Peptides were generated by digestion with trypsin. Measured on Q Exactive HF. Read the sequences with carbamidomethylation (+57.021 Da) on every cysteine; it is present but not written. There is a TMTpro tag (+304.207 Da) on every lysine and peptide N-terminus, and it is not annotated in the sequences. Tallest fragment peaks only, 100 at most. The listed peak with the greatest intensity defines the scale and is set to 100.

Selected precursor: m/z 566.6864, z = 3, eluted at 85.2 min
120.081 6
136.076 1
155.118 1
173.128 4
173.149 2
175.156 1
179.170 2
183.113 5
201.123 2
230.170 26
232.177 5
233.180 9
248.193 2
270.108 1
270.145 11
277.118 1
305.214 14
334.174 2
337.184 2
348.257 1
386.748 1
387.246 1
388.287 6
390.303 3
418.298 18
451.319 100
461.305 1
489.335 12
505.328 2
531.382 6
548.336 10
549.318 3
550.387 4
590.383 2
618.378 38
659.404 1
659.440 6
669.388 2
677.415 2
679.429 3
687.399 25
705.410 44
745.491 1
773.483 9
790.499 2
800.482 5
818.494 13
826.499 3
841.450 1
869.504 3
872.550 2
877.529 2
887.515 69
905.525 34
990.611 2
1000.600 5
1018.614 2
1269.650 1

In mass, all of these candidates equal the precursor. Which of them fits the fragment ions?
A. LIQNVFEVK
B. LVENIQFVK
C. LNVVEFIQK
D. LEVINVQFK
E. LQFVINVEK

Candidate A, LIQNVFEVK.

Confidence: very strong, 99%
What each peak is:
- 451.319: y1
- 418.298: b1
- 305.214: tag ion
- 773.483: b4
- 659.440: b3
- 120.081: immonium F
- 531.382: b2
- 550.387: y2
- 826.499: y4
- 679.429: y3
- 390.303: a1
- 872.550: b5
- 745.491: a4